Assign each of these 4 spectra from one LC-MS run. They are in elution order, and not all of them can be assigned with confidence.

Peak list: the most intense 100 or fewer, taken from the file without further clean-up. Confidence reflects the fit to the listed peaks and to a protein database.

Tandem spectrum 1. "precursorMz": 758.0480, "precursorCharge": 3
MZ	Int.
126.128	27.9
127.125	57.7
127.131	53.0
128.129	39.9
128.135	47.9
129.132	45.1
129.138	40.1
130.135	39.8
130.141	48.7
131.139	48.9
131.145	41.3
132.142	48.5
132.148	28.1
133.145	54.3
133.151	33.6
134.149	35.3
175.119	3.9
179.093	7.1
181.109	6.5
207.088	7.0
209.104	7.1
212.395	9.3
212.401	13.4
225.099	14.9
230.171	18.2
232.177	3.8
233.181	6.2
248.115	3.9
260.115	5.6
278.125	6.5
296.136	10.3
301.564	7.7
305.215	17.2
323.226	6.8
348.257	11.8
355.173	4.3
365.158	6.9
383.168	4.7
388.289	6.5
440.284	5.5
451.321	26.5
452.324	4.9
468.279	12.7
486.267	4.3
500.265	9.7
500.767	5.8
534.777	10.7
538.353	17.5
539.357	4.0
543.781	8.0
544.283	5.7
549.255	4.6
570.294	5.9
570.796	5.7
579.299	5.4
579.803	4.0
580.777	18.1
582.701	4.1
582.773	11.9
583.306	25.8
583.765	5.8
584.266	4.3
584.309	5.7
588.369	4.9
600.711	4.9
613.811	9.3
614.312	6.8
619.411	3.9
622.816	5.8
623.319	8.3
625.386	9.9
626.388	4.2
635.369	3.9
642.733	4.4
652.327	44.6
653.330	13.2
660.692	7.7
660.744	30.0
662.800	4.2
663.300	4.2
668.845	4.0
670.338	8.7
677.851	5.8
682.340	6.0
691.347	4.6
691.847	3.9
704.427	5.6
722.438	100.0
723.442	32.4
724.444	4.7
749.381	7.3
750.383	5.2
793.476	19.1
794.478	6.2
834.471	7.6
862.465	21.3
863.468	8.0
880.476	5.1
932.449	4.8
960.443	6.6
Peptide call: (+304.21)-YDS(+79.97)PLHSASHAPSSK(+304.21) (firm)
Peak labels:
y4 722.438
tag reporter 127.125
tag reporter 133.145
tag reporter 127.131
tag reporter 131.139
tag reporter 130.141
tag reporter 132.142
tag reporter 128.135
tag reporter 129.132
b3-H3PO4 652.327
tag reporter 131.145
tag reporter 129.138
tag reporter 128.129
tag reporter 130.135
tag reporter 134.149
tag reporter 133.151
y4 M+1 723.442
tag reporter 132.148
tag reporter 126.128
y1 451.321
b2 583.306
b5-H3PO4 862.465
y5 793.476
y2 538.353
intact tag 305.215
int. HS 225.099
b3-H3PO4 M+1 653.330
b1 468.279
int. HSA 296.136
y3 625.386
b6-H3PO4(2+) 500.265
b9-H3PO4(2+) M+1 623.319
b7-H3PO4(2+) 543.781
b5-H3PO4 M+1 863.468
b4-H3PO4 749.381
int. HA 209.104
int. HS-H2O 207.088
b5 960.443
int. HA-CO 181.109
int. HSA-H2O 278.125
y5 M+1 794.478
b7-H2O(2+) 583.765
b6-H3PO4(2+) M+1 500.767
b9-H3PO4(2+) 622.816
b7-H3PO4(2+) M+1 544.283
b2 M+1 584.309
y4-H2O 704.427
a1 440.284
b8-H3PO4(2+) 579.299
b4-H3PO4 M+1 750.383
y1 M+1 452.324
a5 932.449
int. HSAS 383.168
y4 M+2 724.444
b10-H3PO4(2+) 691.347
b6(2+) 549.255
b7-H2O(2+) M+1 584.266
b9-H2O(2+) 662.800
y3 M+1 626.388
b9-H2O(2+) M+1 663.300
b8-H3PO4(2+) M+1 579.803
y2 M+1 539.357
b10-H3PO4(2+) M+1 691.847

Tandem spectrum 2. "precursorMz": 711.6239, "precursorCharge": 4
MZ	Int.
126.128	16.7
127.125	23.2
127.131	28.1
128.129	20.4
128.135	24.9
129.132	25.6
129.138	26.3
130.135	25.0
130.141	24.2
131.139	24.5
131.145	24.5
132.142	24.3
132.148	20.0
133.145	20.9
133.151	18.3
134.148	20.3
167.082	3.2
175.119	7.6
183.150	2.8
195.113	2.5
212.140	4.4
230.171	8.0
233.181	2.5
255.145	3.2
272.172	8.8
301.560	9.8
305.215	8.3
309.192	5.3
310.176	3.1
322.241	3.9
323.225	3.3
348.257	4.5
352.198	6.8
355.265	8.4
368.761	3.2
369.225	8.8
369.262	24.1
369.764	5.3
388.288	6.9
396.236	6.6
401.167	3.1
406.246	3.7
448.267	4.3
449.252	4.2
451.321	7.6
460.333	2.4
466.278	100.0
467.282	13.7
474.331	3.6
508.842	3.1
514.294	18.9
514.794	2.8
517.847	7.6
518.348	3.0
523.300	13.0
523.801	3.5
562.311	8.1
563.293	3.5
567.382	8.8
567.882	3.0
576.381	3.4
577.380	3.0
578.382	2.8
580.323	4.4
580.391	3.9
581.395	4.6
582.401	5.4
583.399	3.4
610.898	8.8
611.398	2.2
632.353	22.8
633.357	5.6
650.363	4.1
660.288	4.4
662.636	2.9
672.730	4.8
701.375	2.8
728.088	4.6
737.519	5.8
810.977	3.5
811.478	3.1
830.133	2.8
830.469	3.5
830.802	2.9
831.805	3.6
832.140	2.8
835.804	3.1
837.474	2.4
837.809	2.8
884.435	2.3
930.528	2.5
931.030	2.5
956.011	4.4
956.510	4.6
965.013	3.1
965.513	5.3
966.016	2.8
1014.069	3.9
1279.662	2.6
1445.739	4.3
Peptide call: (+304.21)-K(+304.21)PLSVS(+79.97)PSTDGLRS(+79.97)PSPPPR (tentative); alternatively (+304.21)-K(+304.21)PLSVS(+79.97)PSTDGLRSPS(+79.97)PPPR (speculative); alternatively (+304.21)-K(+304.21)PLSVSPS(+79.97)TDGLRS(+79.97)PSPPPR (speculative)
The site of the modification is ambiguous.
Peak labels (first sequence):
y4 466.278
tag reporter 127.131
tag reporter 129.138
tag reporter 129.132
tag reporter 130.135
tag reporter 128.135
tag reporter 131.139
tag reporter 131.145
tag reporter 132.142
tag reporter 130.141
b1(2+) 369.262
tag reporter 127.125
y6-H2O 632.353
tag reporter 133.145
tag reporter 128.129
tag reporter 134.148
tag reporter 132.148
tag reporter 133.151
tag reporter 126.128
y4 M+1 467.282
y10-H3PO4(2+) 523.300
y3 369.225
b5(2+) 567.382
y2 272.172
intact tag 305.215
y1 175.119
b4(2+) 517.847
y3-NH3 352.198
b1 737.519
y6-H2O M+1 633.357
b1(2+) M+1 369.764
y4-H2O 448.267
y4-NH3 449.252
y6 650.363
b13(2+) 1014.069
b3(2+) 474.331
y10-H3PO4(2+) M+1 523.801
y2-NH3 255.145
b4-H2O(2+) 508.842
int. PSTD 401.167
b5(2+) M+1 567.882
b4(2+) M+1 518.348
int. PP 195.113

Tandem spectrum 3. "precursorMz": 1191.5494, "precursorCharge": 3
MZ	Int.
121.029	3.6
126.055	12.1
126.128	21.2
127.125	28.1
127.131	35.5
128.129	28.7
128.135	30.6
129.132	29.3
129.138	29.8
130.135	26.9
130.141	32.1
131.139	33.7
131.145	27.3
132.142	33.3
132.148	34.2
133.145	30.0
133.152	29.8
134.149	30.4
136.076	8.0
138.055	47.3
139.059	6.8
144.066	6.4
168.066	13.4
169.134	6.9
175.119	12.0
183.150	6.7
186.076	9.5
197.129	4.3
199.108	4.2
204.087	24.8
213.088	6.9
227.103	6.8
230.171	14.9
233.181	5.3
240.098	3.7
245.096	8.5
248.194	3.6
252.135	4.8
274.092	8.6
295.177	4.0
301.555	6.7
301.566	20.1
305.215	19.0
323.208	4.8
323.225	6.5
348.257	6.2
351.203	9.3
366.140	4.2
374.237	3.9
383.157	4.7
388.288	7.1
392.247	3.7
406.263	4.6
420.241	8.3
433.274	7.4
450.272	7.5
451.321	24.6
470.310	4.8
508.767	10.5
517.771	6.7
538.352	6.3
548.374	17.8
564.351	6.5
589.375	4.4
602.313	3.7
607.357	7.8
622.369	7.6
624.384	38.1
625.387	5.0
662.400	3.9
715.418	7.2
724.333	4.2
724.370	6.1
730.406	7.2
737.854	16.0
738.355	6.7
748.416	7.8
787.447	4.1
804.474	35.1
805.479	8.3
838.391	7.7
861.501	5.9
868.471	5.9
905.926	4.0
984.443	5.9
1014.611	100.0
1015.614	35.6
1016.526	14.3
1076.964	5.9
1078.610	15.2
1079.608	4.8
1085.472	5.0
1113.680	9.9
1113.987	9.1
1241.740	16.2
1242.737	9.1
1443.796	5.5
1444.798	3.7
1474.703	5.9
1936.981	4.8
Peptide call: (+304.21)-QRGS(+79.97)WDSQQDGSGYESDGAVPLPM(+15.99)PGPVVR (fair); alternatively (+304.21)-QRGSWDS(+79.97)QQDGSGYESDGAVPLPM(+15.99)PGPVVR (speculative)
The site of the modification is ambiguous.
Peak labels (first sequence):
y10-CH4SO 1014.611
y6 624.384
y10-CH4SO M+1 1015.614
tag reporter 127.131
y8-CH4SO 804.474
tag reporter 132.148
tag reporter 131.139
tag reporter 132.142
tag reporter 130.141
tag reporter 128.135
tag reporter 134.149
tag reporter 133.145
tag reporter 129.138
tag reporter 133.152
tag reporter 129.132
tag reporter 128.129
tag reporter 127.125
tag reporter 131.145
tag reporter 130.135
tag reporter 126.128
intact tag 305.215
y13-CH4SO 1241.740
b10-H3PO4(2+) 737.854
y10 1078.610
b6-H3PO4 1016.526
y1 175.119
b6-H3PO4(2+) 508.767
y11-CH4SO 1113.680
int. PGPV 351.203
y13-CH4SO M+1 1242.737
b18-H3PO4(2+) 1113.987
y8-CH4SO M+1 805.479
immonium Y 136.076
y6-NH3 607.357
b13-H3PO4(2+) 838.391
int. PGPVV 450.272
b1 433.274
b4-H3PO4 715.418
b10-H3PO4(2+) M+1 738.355
y8 868.471
b15-H3PO4(2+) 984.443
b10-H3PO4 1474.703
y15-CH4SO 1443.796
y6 M+1 625.387
b17-H3PO4(2+) 1085.472
y10 M+1 1079.608
int. PGP 252.135
y4 470.310
y20-CH4SO 1936.981
b2 589.375
y15-CH4SO M+1 1444.798

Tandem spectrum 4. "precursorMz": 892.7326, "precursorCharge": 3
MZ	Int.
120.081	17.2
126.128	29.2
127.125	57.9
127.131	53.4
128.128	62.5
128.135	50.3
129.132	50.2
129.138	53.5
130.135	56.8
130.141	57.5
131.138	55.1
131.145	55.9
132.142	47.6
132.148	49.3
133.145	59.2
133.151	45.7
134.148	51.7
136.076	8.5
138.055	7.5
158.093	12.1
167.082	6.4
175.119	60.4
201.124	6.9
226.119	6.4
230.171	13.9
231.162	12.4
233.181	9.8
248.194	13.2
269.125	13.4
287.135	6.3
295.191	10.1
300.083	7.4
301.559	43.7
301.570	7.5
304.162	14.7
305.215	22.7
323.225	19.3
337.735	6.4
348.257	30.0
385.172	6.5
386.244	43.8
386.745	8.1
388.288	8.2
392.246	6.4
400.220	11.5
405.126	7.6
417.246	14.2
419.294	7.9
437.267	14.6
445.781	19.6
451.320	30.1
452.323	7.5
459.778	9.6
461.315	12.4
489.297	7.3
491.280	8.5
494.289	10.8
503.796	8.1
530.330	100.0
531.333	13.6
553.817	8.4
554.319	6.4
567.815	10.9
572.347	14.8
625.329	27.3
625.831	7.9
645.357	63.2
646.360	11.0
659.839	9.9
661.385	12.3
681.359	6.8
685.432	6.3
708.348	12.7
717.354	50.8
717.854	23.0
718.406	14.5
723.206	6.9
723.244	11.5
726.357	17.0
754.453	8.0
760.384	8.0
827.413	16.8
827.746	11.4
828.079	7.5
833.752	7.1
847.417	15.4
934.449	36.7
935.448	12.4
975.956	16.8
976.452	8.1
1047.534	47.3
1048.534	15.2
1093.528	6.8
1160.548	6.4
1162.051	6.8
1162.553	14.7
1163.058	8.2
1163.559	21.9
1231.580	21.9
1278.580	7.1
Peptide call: (+304.21)-RQLS(+79.97)FSEDS(+79.97)DLSSDDILER (firm)
Peak labels:
y4 530.330
y5 645.357
tag reporter 128.128
y1 175.119
tag reporter 133.145
tag reporter 127.125
tag reporter 130.141
tag reporter 130.135
tag reporter 131.145
tag reporter 131.138
tag reporter 129.138
tag reporter 127.131
tag reporter 134.148
tag reporter 128.135
tag reporter 129.132
tag reporter 132.148
tag reporter 132.142
y9 1047.534
tag reporter 133.151
b4-H3PO4(2+) 386.244
y8 934.449
tag reporter 126.128
b8-H3PO4(2+) 625.329
intact tag 305.215
y11-H3PO4 1231.580
immonium F 120.081
y7 847.417
y9 M+1 1048.534
b2-NH3 572.347
y10 1162.553
y2 304.162
y3 417.246
y4 M+1 531.333
b1(2+) 231.162
y8 M+1 935.448
b1 461.315
y1-NH3 158.093
y3-NH3 400.220
y5 M+1 646.360
b7-H3PO4(2+) 567.815
b2(2+) 295.191
b5-H3PO4(2+) 459.778
b4-H3PO4(2+) M+1 386.745
y6 760.384
b8-H3PO4(2+) M+1 625.831
int. SSDD 405.126
int. LS 201.124
b3-NH3 685.432
y2-NH3 287.135

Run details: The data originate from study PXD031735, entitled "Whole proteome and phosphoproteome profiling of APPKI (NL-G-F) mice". This sample is of Mus musculus origin. Sample details: material: brain. The enzyme used for digestion was trypsin. Fragment spectra were generated by HCD and measured on Q Exactive HF.